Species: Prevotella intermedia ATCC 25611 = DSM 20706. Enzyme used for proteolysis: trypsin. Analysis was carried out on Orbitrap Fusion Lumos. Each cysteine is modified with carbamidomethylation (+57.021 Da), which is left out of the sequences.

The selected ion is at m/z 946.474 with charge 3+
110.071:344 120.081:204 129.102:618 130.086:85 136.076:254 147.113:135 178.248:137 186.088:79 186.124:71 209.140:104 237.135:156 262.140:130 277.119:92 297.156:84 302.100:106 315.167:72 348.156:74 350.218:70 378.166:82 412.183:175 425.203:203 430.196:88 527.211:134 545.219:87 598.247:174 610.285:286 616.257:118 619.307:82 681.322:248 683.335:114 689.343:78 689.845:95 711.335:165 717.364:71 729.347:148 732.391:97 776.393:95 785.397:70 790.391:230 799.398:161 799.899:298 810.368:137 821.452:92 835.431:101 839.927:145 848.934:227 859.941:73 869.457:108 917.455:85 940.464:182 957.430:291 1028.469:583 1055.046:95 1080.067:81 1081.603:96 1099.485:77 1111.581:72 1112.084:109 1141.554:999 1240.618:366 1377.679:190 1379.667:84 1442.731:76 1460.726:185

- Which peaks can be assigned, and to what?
  147.113,y1 +K
262.140,y2 +D
425.203,y3 +Y
610.285,y5 +GQ
681.322,y6 +A
810.368,y7 +E
957.430,y8 +F
1028.469,y9 +A
1141.554,y10 +I
1240.618,y11 +V
1377.679,y12 +H
689.343,y12^2
859.941,y15^2 +DLL
917.455,y16^2 +N(+0.98)
1055.046,y18^2 +FK
1111.581,y19^2 +I
315.167,b3 +EGK
430.196,b4 +D
545.219,b5 +D
616.257,b6 +A
729.347,b7 +I
1460.726,b13
799.398,b14^2 +H
848.934,b15^2 +V
129.102,y1-18
130.086,y1-17
297.156,b3-18
412.183,b4-18
527.211,b5-18
598.247,b6-18
711.335,b7-18
1442.731,b13-18
790.391,b14-18^2
839.927,b15-18^2
940.464,parent-18^3
186.088,int(GQ)
186.124,int(GK)
209.140,int(HV-28)
237.135,int(HV)
277.119,int(FE)
302.100,int(DDA)
348.156,int(AFE)
350.218,int(LHV)
110.071,imm. H
120.081,imm. F
136.076,imm. Y
689.845,y12^2 isotope
799.899,b14^2 isotope
1112.084,y19^2 isotope

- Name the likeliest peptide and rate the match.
  #1 EGKDDAIFKN(+0.98)DLLHVIAFEAGQYDK	very high

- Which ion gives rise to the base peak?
  Peak at m/z 1141.554, assigned y10: the last 10 residues (IAFEAGQYDK), charge 1+.